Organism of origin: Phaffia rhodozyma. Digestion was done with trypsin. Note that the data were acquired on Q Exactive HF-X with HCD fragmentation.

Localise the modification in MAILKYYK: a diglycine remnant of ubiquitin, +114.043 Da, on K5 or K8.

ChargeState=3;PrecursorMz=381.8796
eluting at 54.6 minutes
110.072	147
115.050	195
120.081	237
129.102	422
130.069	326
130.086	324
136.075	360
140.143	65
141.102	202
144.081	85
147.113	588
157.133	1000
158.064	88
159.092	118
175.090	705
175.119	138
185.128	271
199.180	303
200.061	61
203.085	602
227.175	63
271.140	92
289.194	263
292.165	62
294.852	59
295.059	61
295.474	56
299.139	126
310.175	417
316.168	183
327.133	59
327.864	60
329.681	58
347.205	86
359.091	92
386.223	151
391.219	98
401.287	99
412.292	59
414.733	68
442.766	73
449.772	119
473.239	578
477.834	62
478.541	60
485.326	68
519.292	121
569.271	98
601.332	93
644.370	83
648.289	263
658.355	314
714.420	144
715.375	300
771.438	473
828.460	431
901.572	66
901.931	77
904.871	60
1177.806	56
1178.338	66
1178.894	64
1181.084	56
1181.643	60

What is seen for y1 at 147.113, y2 at 310.175 and y3 at 473.239 fits K5 and does not fit K8. K5 bears the modification, and the peptide is MAILK(gg)YYK.

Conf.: 99%
Ion assignments:
147.113: y1
310.175: y2
473.239: y3
715.375: y4
828.460: y5
414.733: y5++
203.085: b2
316.168: b3
129.102: y1-H2O
130.086: y1-NH3
292.165: y2-H2O
175.090: a2
519.292: internal LK(gg)Y
569.271: internal K(gg)YY
136.075: imm Y